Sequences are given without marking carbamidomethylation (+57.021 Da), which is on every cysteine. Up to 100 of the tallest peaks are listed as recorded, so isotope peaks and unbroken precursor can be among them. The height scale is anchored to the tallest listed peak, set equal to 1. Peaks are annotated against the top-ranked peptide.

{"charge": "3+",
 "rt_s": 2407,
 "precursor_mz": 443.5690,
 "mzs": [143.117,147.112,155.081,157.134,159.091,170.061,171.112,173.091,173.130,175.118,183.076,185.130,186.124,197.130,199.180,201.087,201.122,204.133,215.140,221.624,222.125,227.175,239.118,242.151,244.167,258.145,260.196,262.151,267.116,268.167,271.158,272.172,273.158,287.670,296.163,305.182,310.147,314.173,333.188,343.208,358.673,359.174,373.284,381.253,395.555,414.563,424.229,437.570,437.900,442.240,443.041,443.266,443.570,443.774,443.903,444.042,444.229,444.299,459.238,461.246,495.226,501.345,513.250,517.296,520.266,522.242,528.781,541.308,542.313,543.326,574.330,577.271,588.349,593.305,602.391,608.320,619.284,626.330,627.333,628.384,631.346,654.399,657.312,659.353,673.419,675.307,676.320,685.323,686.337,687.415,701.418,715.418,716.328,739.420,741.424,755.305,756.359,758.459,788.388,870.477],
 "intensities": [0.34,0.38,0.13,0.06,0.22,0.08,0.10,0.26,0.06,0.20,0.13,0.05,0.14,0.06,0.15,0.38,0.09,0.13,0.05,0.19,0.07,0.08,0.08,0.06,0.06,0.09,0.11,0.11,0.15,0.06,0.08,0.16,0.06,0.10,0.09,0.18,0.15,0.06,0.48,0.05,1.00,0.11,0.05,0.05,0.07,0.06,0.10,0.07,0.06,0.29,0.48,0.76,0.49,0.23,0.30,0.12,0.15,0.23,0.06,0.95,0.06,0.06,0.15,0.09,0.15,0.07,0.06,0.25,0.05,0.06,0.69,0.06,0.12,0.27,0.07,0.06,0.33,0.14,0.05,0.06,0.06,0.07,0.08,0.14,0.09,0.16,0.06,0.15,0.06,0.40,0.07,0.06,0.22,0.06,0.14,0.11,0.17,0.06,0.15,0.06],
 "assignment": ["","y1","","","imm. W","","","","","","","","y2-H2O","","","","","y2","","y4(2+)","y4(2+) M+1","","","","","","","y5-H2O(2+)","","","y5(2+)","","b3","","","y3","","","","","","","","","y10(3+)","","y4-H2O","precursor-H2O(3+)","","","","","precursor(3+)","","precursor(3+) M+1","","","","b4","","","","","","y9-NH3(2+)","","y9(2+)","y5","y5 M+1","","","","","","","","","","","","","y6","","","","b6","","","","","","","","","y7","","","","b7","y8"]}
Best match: SGKWESLVHTGK
Assignment confidence: very strong, 99%
Also possible: none
Modified residues: none
Molecular formula: C59H93N17O18
Calculated mass: 1327.6884 Da
Precursor mass error: -2.5 ppm
Share of listed intensity explained: 23%
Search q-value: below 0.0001
Neutral mass: 1327.685 Da
Order not fixed by the main ion series: S1-G2
Likely also present: EALLQASR, 2+, precursor 444.25. Ions: y1 175.118, b2 201.087, b3 314.173, y3 333.188, y4 461.246, y5 574.330, y6 687.415

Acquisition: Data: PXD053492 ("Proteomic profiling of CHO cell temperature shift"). Species: Cricetulus griseus. Recorded for this sample: strain: CHO-K1 (monoclonal antibody producing); material: cells; medium: SFM-II; treatment: 37 °C (no shift). The protein sample was treated with trypsin for digestion. Fragment spectra were generated by HCD and measured on Orbitrap Eclipse.